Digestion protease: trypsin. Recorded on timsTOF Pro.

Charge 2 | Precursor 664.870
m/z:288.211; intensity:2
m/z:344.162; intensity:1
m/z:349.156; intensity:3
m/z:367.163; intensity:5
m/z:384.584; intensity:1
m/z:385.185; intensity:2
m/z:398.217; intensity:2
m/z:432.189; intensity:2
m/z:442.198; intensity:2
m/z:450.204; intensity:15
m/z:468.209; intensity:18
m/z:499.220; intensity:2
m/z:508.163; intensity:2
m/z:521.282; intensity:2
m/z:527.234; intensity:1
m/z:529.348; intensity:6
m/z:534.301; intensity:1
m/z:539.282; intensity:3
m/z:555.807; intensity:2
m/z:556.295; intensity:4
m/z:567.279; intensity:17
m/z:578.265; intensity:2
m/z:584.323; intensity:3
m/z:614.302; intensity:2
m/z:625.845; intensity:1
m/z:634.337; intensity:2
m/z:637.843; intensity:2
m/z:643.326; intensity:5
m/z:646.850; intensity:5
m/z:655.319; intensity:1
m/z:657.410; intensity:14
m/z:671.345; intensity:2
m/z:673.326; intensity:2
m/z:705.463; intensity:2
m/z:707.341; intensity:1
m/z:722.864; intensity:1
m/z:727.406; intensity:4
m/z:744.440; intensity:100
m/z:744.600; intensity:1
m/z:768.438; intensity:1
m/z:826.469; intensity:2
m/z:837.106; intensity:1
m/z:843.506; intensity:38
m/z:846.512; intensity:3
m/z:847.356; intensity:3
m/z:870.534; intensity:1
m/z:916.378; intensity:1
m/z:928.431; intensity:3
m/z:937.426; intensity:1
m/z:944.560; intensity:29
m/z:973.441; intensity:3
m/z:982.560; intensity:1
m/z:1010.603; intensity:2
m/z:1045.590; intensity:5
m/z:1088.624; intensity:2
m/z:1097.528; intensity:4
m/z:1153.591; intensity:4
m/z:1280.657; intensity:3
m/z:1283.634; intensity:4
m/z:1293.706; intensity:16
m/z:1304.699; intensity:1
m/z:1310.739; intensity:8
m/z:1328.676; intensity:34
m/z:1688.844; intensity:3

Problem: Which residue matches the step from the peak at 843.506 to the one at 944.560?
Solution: Gap: 101.054 | Match: threonine (T) | Residue mass: 101.048

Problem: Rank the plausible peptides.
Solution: (-17.03)-QATTTVSQQILR
Probability: 0.99
Runners-up: none close

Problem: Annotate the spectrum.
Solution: b4-H2O (367.163) | b5-H2O (468.209) | y4 (529.348) | b6-H2O (567.279) | y5 (657.410) | y6-NH3 (727.406) | y6 (744.440) | y7-NH3 (826.469) | y7 (843.506) | b9 (928.431) | y8 (944.560) | y9 (1045.590)

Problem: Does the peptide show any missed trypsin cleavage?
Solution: No, none.

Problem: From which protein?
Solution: Calmodulin (L917_02847, W2LSG5), residues 494 to 505 (not unique: other genes encoding it, 2).